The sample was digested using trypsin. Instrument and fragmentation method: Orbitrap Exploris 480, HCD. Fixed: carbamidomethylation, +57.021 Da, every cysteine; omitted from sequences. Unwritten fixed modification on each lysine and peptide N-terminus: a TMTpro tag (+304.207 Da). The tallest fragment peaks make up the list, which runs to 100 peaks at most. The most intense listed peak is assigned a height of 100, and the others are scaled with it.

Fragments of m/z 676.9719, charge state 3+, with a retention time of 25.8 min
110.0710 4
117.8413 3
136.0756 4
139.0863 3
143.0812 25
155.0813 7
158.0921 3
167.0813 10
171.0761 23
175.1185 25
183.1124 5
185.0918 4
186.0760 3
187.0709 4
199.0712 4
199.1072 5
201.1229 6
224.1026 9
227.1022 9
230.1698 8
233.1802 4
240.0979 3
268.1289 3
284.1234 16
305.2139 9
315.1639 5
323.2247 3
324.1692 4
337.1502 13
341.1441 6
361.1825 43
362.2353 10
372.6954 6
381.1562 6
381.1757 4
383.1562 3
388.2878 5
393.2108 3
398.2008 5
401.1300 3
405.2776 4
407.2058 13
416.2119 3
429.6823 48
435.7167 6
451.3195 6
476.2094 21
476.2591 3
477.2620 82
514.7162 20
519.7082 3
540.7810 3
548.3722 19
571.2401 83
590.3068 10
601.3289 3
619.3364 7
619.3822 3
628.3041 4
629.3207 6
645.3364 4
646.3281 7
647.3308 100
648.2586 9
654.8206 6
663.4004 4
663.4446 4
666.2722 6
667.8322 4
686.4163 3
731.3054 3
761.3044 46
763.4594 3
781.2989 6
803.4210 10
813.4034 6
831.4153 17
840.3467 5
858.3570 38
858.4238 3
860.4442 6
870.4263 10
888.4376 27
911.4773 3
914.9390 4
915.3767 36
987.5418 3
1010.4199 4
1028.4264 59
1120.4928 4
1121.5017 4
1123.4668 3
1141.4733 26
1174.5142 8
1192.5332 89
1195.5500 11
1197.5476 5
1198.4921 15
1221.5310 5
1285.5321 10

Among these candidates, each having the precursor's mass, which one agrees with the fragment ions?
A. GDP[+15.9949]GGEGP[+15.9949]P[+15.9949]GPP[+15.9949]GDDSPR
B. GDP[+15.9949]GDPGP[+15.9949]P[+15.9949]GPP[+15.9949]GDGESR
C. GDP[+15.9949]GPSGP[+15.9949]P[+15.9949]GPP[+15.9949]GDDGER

C - GDP[+15.9949]GPSGP[+15.9949]P[+15.9949]GPP[+15.9949]GDDGER.

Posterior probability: 0.90
Ions assigned: {"143.0812": "int(P[+15.9949]G-CO)", "155.0813": "int(GP)", "158.0921": "y(1)-NH3", "167.0813": "int(PS-H2O)", "171.0761": "int(P[+15.9949]G)", "175.1185": "y(1)", "185.0918": "int(PS)", "187.0709": "int(GE)", "199.1072": "int(P[+15.9949]P[+15.9949]-CO)", "227.1022": "int(P[+15.9949]P[+15.9949])", "268.1289": "int(P[+15.9949]GP)", "284.1234": "int(GP[+15.9949]P[+15.9949])", "305.2139": "tag ion", "341.1441": "int(GP[+15.9949]P[+15.9949]G)", "361.1825": "y(3)", "362.2353": "b(1)", "381.1562": "y(7)²⁺", "381.1757": "int(P[+15.9949]P[+15.9949]GP)", "383.1562": "int(DP[+15.9949]GP)", "401.1300": "int(P[+15.9949]GDD)", "429.6823": "y(8)²⁺", "476.2094": "y(4)", "477.2620": "b(2)", "514.7162": "y(10)²⁺", "571.2401": "y(11)²⁺", "590.3068": "b(3)", "619.3364": "a(4)", "629.3207": "b(4)-H2O", "647.3308": "b(4)", "648.2586": "y(6)", "761.3044": "y(7)", "803.4210": "a(6)", "813.4034": "b(6)-H2O", "831.4153": "b(6)", "840.3467": "y(8)-H2O", "858.3570": "y(8)", "860.4442": "a(7)", "870.4263": "b(7)-H2O", "888.4376": "b(7)", "915.3767": "y(9)", "1010.4199": "y(10)-H2O", "1028.4264": "y(10)", "1123.4668": "y(11)-H2O", "1141.4733": "y(11)", "1198.4921": "y(12)", "1285.5321": "y(13)"}